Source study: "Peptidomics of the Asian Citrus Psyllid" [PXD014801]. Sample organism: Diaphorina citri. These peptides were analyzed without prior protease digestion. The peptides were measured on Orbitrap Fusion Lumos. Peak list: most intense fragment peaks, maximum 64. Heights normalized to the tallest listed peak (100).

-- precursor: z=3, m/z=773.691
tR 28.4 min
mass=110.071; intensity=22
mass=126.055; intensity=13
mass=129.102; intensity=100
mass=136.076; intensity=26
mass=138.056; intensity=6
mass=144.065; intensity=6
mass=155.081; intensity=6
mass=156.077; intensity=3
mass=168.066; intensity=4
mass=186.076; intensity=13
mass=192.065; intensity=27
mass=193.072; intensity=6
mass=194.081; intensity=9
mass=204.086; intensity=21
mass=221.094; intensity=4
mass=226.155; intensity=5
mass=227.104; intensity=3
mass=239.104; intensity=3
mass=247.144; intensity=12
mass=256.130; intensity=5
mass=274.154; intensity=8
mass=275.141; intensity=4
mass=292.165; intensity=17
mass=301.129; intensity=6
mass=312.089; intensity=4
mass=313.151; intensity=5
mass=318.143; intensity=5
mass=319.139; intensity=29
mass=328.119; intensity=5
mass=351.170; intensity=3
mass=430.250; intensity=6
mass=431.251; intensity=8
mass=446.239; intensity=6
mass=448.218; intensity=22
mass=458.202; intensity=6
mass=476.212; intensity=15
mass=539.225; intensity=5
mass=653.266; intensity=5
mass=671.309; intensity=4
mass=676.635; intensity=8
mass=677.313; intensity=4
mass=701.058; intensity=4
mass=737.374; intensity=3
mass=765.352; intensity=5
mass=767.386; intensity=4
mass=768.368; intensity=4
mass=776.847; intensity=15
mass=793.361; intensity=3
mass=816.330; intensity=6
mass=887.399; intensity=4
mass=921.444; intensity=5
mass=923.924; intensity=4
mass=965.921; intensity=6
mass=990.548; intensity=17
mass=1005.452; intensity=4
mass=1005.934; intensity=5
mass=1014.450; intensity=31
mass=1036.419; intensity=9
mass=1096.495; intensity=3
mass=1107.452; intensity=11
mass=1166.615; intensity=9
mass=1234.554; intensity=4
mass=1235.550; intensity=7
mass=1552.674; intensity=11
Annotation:
- 319.139: y2 +HY
- 539.225: y4 +GY
- 653.266: y5 +N
- 816.330: y6 +Y
- 1036.419: y8 +GY
- 1107.452: y9 +A
- 1235.550: y10 +K
- 1552.674: y13 +PGY
- 776.847: y13 2+
- 965.921: y17 2+
- 1014.450: y18 2+ +P
- 676.635: y18 3+
- 292.165: b2 +KY
- 446.239: b4 +PG
- 921.444: b9
- 301.129: y2-H2O
- 1005.452: y18-H2O 2+
- 1005.934: y18-NH3 2+
- 274.154: b2-H2O
- 275.141: b2-NH3
- 256.130: int PGT
- 313.151: int PGTG
- 318.143: int YPG
- 476.212: int PGTGY
- 110.071: H immonium
- 136.076: Y immonium
Suggested sequence: KYPGTGYPGYKAGYYNGYHY
ID confidence: 99%
Other possibilities: n/a
Modified residues: none; Monoisotopic mass: 2318.0433 Da; Explained intensity: 43%; Bond coverage: 12 of 19; Source protein: Prisilkin-39-like (LOC103518540, A0A1S3DIT0); Position in protein: 148-167; Organism: Diaphorina citri; Neutral mass: 2318.051 Da; Residues the ladder does not order: K1-Y2, T5-Y7, P8-G9, G13-Y14, G17-Y18, H19-Y20